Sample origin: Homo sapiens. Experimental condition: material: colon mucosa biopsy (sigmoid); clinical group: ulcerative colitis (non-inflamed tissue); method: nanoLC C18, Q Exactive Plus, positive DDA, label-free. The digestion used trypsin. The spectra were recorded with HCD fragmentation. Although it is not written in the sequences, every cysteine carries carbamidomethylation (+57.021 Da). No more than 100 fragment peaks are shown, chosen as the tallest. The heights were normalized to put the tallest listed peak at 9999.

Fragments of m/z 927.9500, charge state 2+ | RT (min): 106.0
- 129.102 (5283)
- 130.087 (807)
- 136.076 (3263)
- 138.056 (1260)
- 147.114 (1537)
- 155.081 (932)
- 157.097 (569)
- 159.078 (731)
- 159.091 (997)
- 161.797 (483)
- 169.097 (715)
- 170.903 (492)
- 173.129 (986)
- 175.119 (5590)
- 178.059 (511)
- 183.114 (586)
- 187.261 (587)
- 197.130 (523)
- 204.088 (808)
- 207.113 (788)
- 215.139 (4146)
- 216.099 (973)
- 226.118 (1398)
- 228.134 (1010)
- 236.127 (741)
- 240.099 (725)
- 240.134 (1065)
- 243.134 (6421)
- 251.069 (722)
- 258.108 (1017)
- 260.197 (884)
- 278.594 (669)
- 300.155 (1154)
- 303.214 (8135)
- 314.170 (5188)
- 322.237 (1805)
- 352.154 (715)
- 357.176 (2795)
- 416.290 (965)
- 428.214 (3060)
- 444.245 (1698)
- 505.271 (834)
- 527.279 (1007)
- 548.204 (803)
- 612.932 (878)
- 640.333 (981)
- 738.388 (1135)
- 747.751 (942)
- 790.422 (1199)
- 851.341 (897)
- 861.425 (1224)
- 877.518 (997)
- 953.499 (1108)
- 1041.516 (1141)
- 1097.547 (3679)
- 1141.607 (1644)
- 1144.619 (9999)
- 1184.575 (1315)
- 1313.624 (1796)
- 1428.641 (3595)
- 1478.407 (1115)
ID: LEALDESGSYWVSDKR - firm, 99%
Modifications: none | Calculated monoisotopic mass: 1853.8796 Da | Precursor error: +3.2 ppm | Cleavages seen: 11 of 15 | Protein: Nitric oxide synthase, inducible (NOS2, P35228) | Neutral mass: 1853.885 Da | Order taken from the database: L1-E2, G8-S9, W11-V12, S13-D14
Ion assignments: 303.214 = y2+, 243.134 = b2+, 175.119 = y1+, 314.170 = b3+, 215.139 = a2+, 1097.547 = y9+, 1428.641 = y12+, 136.076 = immonium Y, 1313.624 = y11+, 1184.575 = y10+, 790.422 = y6+, 300.155 = int(ALD), 953.499 = y7+, 159.091 = immonium W, 505.271 = y4+